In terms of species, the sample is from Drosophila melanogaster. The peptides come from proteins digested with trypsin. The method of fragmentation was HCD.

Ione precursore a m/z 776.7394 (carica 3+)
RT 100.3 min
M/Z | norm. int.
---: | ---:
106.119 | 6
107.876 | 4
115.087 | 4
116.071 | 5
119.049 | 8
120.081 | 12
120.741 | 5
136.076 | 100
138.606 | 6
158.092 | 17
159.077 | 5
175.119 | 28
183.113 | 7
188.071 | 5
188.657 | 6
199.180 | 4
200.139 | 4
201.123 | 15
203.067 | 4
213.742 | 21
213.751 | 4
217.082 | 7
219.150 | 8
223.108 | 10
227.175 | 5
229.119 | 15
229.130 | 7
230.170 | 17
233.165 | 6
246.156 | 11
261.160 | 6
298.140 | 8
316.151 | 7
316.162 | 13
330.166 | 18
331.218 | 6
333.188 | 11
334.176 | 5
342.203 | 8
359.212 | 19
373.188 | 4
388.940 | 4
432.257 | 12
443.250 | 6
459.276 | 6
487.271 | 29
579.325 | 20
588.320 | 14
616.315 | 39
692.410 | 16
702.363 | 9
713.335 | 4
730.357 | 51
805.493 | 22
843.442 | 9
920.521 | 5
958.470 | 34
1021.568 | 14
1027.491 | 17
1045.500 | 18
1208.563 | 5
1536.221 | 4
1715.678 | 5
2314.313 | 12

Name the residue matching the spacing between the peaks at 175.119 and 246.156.
A gap of 71.037 fits alanine (A), residue mass 71.037.

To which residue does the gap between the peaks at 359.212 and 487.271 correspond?
A difference of 128.059 is observed; it matches glutamine (Q), residue mass 128.059.

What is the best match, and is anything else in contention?
* (+229.16)-EQENLDSYVTDLLFVSAR, 99%

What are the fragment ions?
F immonium: 120.081
Y immonium: 136.076
y1-NH3: 158.092
internal SA: 159.077
y1: 175.119
internal VT-H2O: 183.113
internal LL-CO: 199.180
internal VT: 201.123
internal DS: 203.067
internal TD: 217.082
internal LL: 227.175
internal LD: 229.119
y2-NH3: 229.130
cleaved tag: 230.170
internal LF-CO: 233.165
y2: 246.156
internal LF: 261.160
internal LDS-H2O: 298.140
internal LDS: 316.151
y3-NH3: 316.162
internal TDL: 330.166
a1: 331.218
y3: 333.188
internal FVS: 334.176
internal DLL: 342.203
b1: 359.212
y4: 432.257
internal TDLL: 443.250
a2: 459.276
b2: 487.271
y5: 579.325
a3: 588.320
b3: 616.315
y6: 692.410
a4: 702.363
b4-NH3: 713.335
b4: 730.357
y7: 805.493
b5: 843.442
y8: 920.521
b6: 958.470
y9: 1021.568
b7-H2O: 1027.491
b7: 1045.500
b8: 1208.563

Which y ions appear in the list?
y1, y2, y3, y4, y5, y6, y7, y8 and y9.

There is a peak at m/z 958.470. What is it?
At m/z 958.470 the ion is b6, which denotes the first 6 residues (EQENLD), charge 1+.

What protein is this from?
Cyclin-H (CycH-RA, C6SV35), residues 223 to 240 (shared; other genes: 1).